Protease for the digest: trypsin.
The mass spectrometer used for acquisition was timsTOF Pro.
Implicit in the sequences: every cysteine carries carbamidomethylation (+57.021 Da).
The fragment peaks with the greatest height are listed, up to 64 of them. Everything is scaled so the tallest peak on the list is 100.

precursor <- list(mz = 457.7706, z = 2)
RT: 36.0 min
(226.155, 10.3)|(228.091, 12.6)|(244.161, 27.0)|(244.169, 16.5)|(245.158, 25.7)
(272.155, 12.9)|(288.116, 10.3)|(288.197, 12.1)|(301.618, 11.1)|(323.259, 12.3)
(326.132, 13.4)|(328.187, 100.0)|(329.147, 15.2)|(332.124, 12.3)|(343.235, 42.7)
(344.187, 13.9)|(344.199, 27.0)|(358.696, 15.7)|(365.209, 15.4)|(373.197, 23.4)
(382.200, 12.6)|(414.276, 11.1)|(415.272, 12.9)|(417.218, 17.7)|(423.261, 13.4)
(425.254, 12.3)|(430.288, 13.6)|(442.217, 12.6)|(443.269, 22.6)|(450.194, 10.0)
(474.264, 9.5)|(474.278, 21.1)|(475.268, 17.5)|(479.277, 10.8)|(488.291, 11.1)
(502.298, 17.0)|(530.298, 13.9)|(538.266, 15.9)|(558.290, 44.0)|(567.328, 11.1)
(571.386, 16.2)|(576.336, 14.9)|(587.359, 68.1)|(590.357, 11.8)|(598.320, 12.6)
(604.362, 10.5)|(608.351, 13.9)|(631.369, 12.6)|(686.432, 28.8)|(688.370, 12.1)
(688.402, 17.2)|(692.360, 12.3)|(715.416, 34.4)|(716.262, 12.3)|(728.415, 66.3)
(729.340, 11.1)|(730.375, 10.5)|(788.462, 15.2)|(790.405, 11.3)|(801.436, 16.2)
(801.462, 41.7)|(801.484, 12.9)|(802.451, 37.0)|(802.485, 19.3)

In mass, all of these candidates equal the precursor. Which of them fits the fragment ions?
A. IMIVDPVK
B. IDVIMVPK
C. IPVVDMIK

Final answer: B, IDVIMVPK.

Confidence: almost certain, 99%
Peak identities: y2 244.169; y3 343.235; y4 474.278; y5 587.359; y6 686.432; y7 801.462; b3 328.187; y2-H2O 226.155; b4-H2O 423.261; VIMV internal 443.269